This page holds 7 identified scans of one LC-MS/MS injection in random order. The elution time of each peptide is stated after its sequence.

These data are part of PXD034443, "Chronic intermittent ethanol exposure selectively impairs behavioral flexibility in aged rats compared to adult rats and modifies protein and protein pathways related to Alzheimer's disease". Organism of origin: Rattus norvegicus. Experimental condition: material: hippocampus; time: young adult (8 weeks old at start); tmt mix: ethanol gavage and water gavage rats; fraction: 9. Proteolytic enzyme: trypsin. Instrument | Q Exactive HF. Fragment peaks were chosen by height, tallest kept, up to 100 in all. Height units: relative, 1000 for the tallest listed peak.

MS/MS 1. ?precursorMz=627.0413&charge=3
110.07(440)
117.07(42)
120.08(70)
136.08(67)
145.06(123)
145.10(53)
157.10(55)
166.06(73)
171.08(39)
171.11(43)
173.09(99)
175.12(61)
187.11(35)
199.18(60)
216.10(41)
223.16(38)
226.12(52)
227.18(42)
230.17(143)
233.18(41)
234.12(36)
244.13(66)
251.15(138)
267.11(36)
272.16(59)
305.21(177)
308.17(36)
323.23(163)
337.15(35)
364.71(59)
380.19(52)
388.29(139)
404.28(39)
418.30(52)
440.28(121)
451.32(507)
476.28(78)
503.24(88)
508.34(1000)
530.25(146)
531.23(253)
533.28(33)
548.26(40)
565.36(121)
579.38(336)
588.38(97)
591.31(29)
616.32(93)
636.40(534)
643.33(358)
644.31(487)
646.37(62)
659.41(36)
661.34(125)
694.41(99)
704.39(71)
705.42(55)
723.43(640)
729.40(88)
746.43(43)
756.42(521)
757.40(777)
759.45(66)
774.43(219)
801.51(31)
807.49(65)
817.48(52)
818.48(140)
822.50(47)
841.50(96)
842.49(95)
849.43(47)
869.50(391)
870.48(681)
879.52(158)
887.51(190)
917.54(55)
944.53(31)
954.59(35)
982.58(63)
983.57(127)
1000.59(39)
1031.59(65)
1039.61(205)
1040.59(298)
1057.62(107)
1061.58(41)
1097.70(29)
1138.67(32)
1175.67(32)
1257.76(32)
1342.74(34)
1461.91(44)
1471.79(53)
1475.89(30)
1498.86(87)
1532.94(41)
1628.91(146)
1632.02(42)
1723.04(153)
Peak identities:
* 451.32 = y1+
* 508.34 = y2+
* 579.38 = y3+
* 636.40 = y4+
* 723.43 = y5+
* 822.50 = y6+
* 879.52 = y7+
* 226.12 = b2+
* 548.26 = b5+
* 661.34 = b6+
* 774.43 = b7+
* 887.51 = b8+
* 1000.59 = b9+
* 1057.62 = b10+
* 705.42 = y5-H2O+
* 337.15 = b3-NH3+
* 530.25 = b5-H2O+
* 531.23 = b5-NH3+
* 643.33 = b6-H2O+
* 644.31 = b6-NH3+
* 756.42 = b7-H2O+
* 757.40 = b7-NH3+
* 869.50 = b8-H2O+
* 870.48 = b8-NH3+
* 982.58 = b9-H2O+
* 983.57 = b9-NH3+
* 1039.61 = b10-H2O+
* 1040.59 = b10-NH3+
* 1138.67 = b11-H2O+
* 746.43 = a7+
* 117.07 = internal SG-CO
* 145.06 = internal SG
* 157.10 = internal GV
* 171.11 = internal IG
* 187.11 = internal VS
* 199.18 = internal LL-CO
* 216.10 = internal SGA
* 223.16 = internal HL-CO
* 227.18 = internal LL
* 244.13 = internal GVS
* 251.15 = internal HL
* 308.17 = internal GHL
* 533.28 = internal PQGHL
* 646.37 = internal PQGHLL
* 110.07 = Imm-H
* 305.21 = cleaved tag
Interpretation: QPQGHLLLIGVSGAGK[TMTpro]
Probability correct: 99%
RT (min): 66.5

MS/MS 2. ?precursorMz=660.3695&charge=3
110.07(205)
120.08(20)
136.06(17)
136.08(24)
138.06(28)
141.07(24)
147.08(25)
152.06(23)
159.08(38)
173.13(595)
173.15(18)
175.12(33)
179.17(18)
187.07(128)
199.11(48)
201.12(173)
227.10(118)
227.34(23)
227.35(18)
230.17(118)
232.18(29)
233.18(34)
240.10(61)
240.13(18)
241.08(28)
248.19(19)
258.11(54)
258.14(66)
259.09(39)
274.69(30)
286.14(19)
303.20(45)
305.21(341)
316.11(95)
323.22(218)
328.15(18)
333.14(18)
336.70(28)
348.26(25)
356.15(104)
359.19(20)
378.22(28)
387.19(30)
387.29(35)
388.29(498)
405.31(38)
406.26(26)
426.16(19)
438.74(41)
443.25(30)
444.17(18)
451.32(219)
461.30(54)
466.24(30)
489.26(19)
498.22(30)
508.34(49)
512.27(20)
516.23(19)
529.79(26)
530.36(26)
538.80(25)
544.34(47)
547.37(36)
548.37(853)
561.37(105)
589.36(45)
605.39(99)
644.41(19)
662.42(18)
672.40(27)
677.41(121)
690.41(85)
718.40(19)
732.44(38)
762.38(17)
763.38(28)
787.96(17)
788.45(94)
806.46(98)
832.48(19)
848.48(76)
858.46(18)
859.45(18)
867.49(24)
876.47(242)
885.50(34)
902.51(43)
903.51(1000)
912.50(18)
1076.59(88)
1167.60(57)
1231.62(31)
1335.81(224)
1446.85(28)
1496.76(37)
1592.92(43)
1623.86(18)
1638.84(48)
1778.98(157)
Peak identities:
* 451.32 = y1+
* 548.37 = y2+
* 274.69 = y2++
* 677.41 = y3+
* 806.46 = y4+
* 903.51 = y5+
* 1335.81 = y6+
* 732.44 = y7++
* 1592.92 = y8+
* 1778.98 = y10+
* 201.12 = b2+
* 258.14 = b3+
* 387.19 = b4+
* 516.23 = b5+
* 1076.59 = b7+
* 538.80 = b7++
* 530.36 = y2-H2O+
* 788.45 = y4-H2O+
* 885.50 = y5-H2O+
* 443.25 = y5-H2O++
* 1446.85 = y7-NH3+
* 787.96 = y8-H2O++
* 240.13 = b3-H2O+
* 498.22 = b5-H2O+
* 529.79 = b7-H2O++
* 173.13 = a2+
* 359.19 = a4+
* 159.08 = internal GE-CO
* 187.07 = internal GE
* 199.11 = internal PE-CO
* 227.10 = internal PE
* 240.10 = internal EQ-H2O
* 241.08 = internal EE-H2O
* 258.11 = internal EQ
* 259.09 = internal EE
* 286.14 = internal VGE
* 316.11 = internal GEE
* 356.15 = internal PEE
* 444.17 = internal GEEQ
* 561.37 = internal QK[TMTpro]
* 672.40 = internal EQK[TMTpro]-H2O
* 690.41 = internal EQK[TMTpro]
* 305.21 = cleaved tag
Interpretation: TVGEEQK[TMTpro]PEEPK[TMTpro]
Probability correct: 99%
RT (min): 35.2

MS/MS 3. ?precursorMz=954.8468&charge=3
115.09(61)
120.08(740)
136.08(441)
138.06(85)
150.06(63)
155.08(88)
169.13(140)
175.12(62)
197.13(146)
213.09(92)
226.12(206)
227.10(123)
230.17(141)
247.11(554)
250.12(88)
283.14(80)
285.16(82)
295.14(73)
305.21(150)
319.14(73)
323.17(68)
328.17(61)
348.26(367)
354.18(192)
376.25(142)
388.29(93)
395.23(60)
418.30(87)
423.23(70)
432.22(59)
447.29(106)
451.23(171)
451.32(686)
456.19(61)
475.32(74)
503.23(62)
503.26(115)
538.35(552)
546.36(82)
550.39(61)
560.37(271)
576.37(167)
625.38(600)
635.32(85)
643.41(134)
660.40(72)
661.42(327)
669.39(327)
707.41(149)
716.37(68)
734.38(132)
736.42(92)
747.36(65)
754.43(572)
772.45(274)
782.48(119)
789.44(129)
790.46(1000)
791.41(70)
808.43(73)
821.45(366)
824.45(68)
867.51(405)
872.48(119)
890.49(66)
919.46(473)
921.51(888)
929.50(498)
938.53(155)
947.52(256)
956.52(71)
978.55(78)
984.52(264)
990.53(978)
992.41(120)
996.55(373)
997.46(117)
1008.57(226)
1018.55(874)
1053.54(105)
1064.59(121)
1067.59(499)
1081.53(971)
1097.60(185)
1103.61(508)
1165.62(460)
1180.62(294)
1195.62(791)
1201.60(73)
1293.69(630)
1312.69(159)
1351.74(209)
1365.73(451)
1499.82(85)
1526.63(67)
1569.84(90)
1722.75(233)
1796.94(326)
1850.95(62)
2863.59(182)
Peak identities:
* 451.32 = y1+
* 538.35 = y2+
* 625.38 = y3+
* 754.43 = y4+
* 867.51 = y5+
* 996.55 = y6+
* 1067.59 = y7+
* 1351.74 = y10+
* 1569.84 = y12+
* 376.25 = b1+
* 447.29 = b2+
* 560.37 = b3+
* 661.42 = b4+
* 790.46 = b5+
* 921.51 = b6+
* 1081.53 = b7+
* 1293.69 = b9+
* 736.42 = y4-H2O+
* 978.55 = y6-H2O+
* 643.41 = b4-H2O+
* 772.45 = b5-H2O+
* 348.26 = a1+
* 1053.54 = a7+
* 285.16 = internal GNL
* 319.14 = internal FGN
* 432.22 = internal FGNL
* 120.08 = Imm-F
* 305.21 = cleaved tag
Interpretation: [TMTpro]-AALTEMC[Carbamidomethyl]LVAFGNLAELESSK[TMTpro]
Probability correct: 99%
RT (min): 106.5

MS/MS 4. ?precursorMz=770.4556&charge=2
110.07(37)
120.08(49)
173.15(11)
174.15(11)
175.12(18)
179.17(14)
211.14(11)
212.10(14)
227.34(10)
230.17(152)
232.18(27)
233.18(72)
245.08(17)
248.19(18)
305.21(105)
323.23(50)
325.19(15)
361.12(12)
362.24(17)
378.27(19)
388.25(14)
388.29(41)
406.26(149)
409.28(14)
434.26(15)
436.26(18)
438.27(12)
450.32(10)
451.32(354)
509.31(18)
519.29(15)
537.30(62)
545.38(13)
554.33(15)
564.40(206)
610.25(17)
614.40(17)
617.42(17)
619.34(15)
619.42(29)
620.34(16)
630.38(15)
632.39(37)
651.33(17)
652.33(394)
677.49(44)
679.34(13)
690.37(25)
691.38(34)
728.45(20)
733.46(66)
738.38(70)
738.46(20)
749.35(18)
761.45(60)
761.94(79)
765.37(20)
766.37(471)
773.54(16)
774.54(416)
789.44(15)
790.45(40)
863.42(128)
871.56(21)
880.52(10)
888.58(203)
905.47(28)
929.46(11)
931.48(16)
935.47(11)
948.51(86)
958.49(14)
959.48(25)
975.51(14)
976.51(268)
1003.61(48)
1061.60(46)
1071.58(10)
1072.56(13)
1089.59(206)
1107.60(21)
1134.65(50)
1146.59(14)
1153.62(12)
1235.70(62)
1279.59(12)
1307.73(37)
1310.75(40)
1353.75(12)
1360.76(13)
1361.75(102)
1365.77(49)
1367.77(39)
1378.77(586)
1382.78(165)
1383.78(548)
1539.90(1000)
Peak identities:
* 451.32 = y1+
* 564.40 = y2+
* 677.49 = y3+
* 774.54 = y4+
* 888.58 = y5+
* 1003.61 = y6+
* 1134.65 = y7+
* 406.26 = b1+
* 537.30 = b2+
* 652.33 = b3+
* 766.37 = b4+
* 863.42 = b5+
* 976.51 = b6+
* 1089.59 = b7+
* 871.56 = y5-NH3+
* 519.29 = b2-H2O+
* 749.35 = b4-NH3+
* 958.49 = b6-H2O+
* 959.48 = b6-NH3+
* 1071.58 = b7-H2O+
* 1072.56 = b7-NH3+
* 378.27 = a1+
* 509.31 = a2+
* 738.38 = a4+
* 948.51 = a6+
* 1061.60 = a7+
* 761.45 = precursor-H2O++
* 761.94 = precursor-NH3++
* 1539.90 = precursor+
* 211.14 = internal PL
* 212.10 = internal NP
* 325.19 = internal NPL
* 361.12 = internal MDN
* 438.27 = internal NPLL
* 305.21 = cleaved tag
Interpretation: [TMTpro]-TMDNPLLK[TMTpro]
Probability correct: 99%
RT (min): 75.3

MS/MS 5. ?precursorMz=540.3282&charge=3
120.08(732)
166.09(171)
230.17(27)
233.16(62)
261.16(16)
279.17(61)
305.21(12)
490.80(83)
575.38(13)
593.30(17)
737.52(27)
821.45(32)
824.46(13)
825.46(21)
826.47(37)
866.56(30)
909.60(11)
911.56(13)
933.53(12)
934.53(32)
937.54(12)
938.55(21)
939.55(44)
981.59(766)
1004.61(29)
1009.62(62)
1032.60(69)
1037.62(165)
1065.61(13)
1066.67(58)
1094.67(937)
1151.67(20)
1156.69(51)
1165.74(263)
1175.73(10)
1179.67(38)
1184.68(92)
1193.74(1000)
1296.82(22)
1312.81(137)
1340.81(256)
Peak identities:
* 166.09 = y1+
* 279.17 = y2+
* 737.52 = b1+
* 866.56 = b2+
* 981.59 = b3+
* 1094.67 = b4+
* 1193.74 = b5+
* 1340.81 = b6+
* 261.16 = y2-H2O+
* 1175.73 = b5-H2O+
* 1066.67 = a4+
* 1165.74 = a5+
* 1312.81 = a6+
* 120.08 = Imm-F
* 305.21 = cleaved tag
Interpretation: [TMTpro]-K[TMTpro]EDLVFIF
Probability correct: 99%
RT (min): 102.9

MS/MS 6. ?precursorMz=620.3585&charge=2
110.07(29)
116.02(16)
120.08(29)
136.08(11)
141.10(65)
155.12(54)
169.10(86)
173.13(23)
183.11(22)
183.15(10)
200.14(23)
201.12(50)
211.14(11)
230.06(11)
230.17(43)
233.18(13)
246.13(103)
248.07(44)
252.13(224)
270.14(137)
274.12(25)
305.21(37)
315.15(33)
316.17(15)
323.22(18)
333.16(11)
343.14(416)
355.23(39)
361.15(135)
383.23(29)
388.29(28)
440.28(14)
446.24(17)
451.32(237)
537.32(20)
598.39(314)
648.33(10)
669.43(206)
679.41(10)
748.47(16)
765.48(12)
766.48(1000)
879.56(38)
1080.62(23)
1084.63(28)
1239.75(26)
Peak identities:
* 451.32 = y1+
* 598.39 = y2+
* 669.43 = y3+
* 766.48 = y4+
* 879.56 = y5+
* 440.28 = y5++
* 201.12 = b2+
* 361.15 = b3+
* 748.47 = y4-H2O+
* 183.11 = b2-H2O+
* 343.14 = b3-H2O+
* 173.13 = a2+
* 333.16 = a3+
* 141.10 = internal PA-CO
* 169.10 = internal PA
* 183.15 = internal LP-CO
* 211.14 = internal LP
* 230.06 = internal SC[Carbamidomethyl]-H2O
* 246.13 = internal C[Carbamidomethyl]L-CO
* 248.07 = internal SC[Carbamidomethyl]
* 274.12 = internal C[Carbamidomethyl]L
* 316.17 = internal PAF
* 120.08 = Imm-F
* 305.21 = cleaved tag
Interpretation: LSC[Carbamidomethyl]LPAFK[TMTpro]
Probability correct: 99%
RT (min): 69.1

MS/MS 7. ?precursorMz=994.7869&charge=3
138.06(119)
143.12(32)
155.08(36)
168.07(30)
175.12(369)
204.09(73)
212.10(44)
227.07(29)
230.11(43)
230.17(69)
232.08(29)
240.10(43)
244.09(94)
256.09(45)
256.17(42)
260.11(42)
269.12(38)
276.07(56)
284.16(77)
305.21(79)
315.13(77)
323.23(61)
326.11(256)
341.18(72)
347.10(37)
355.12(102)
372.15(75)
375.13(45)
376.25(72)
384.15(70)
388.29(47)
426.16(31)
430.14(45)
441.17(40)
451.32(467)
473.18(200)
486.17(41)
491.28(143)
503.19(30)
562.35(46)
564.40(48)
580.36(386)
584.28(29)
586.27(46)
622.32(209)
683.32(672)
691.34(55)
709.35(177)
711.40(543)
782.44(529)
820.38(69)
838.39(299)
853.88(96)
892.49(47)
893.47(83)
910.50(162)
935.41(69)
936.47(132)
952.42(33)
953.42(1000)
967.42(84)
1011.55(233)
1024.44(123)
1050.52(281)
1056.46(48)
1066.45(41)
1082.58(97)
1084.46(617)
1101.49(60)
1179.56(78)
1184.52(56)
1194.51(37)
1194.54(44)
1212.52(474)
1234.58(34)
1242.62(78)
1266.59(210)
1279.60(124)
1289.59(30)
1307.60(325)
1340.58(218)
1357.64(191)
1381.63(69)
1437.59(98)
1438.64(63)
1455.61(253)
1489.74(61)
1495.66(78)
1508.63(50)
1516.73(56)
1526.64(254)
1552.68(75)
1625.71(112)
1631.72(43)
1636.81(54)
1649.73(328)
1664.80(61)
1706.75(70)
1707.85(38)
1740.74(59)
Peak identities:
* 451.32 = y1+
* 580.36 = y2+
* 711.40 = y3+
* 782.44 = y4+
* 910.50 = y5+
* 1011.55 = y6+
* 1082.58 = y7+
* 1242.62 = y8+
* 1357.64 = y9+
* 376.25 = b1+
* 491.28 = b2+
* 622.32 = b3+
* 709.35 = b4+
* 838.39 = b5+
* 953.42 = b6+
* 1084.46 = b7+
* 1212.52 = b8+
* 1340.58 = b9+
* 1455.61 = b10+
* 1526.64 = b11+
* 1625.71 = b12+
* 1740.74 = b13+
* 562.35 = y2-H2O+
* 892.49 = y5-H2O+
* 893.47 = y5-NH3+
* 691.34 = b4-H2O+
* 820.38 = b5-H2O+
* 935.41 = b6-H2O+
* 1066.45 = b7-H2O+
* 1194.51 = b8-H2O+
* 1437.59 = b10-H2O+
* 1508.63 = b11-H2O+
* 1056.46 = a7+
* 1184.52 = a8+
* 212.10 = internal TQ-H2O
* 230.11 = internal TQ
* 232.08 = internal C[Carbamidomethyl]A
* 244.09 = internal QD
* 260.11 = internal MQ
* 276.07 = internal DC[Carbamidomethyl]
* 315.13 = internal QDA
* 347.10 = internal DC[Carbamidomethyl]A
* 372.15 = internal QQD
* 375.13 = internal DMQ
* 503.19 = internal DMQQ
* 305.21 = cleaved tag
Interpretation: [TMTpro]-ADMSEDMQQDAVDC[Carbamidomethyl]ATQAMEK[TMTpro]
Probability correct: 99%
RT (min): 86.2